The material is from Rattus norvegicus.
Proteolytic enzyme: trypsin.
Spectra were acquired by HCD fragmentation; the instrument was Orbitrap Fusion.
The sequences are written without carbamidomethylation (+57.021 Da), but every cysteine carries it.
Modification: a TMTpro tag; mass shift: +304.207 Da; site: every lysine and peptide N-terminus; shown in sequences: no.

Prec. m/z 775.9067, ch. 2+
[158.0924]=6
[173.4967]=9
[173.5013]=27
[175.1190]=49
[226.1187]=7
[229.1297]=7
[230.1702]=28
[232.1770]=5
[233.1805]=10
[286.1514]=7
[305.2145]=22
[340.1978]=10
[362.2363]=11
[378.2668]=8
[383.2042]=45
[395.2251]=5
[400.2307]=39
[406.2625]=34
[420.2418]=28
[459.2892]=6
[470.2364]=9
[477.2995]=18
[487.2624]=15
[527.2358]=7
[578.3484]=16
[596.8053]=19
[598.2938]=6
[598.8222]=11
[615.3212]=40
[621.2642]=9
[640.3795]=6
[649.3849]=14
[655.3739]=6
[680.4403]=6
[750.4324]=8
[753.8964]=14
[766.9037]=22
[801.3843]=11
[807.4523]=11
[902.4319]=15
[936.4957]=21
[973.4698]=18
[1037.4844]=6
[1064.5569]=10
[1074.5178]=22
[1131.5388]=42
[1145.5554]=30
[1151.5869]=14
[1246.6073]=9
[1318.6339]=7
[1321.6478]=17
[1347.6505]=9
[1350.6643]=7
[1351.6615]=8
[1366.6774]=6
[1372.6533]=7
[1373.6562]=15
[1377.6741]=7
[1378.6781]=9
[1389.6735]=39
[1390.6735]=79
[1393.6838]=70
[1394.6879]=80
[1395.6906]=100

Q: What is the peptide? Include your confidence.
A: TATATGEQSPGAR - firm, 99%

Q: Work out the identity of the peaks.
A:
mz,ion
158.0924,y1-NH3
175.1190,y1
226.1187,PGA internal
229.1297,y2-NH3
286.1514,y3-NH3
305.2145,tag ion
378.2668,a1
383.2042,y4-NH3
400.2307,y4
406.2625,b1
459.2892,b2-H2O
470.2364,y5-NH3
477.2995,b2
487.2624,y5
578.3484,b3
598.2938,y6-NH3
615.3212,y6
649.3849,b4
750.4324,b5
766.9037,precursor-H2O^2
801.3843,y8
807.4523,b6
902.4319,y9
936.4957,b7
973.4698,y10
1064.5569,b8
1074.5178,y11
1145.5554,y12
1151.5869,b9

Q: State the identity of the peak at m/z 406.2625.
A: Identity of m/z 406.2625: b1 - the first residue (T), charge 1+.

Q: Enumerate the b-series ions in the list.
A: b1, b2, b3, b4, b5, b6, b7, b8 and b9.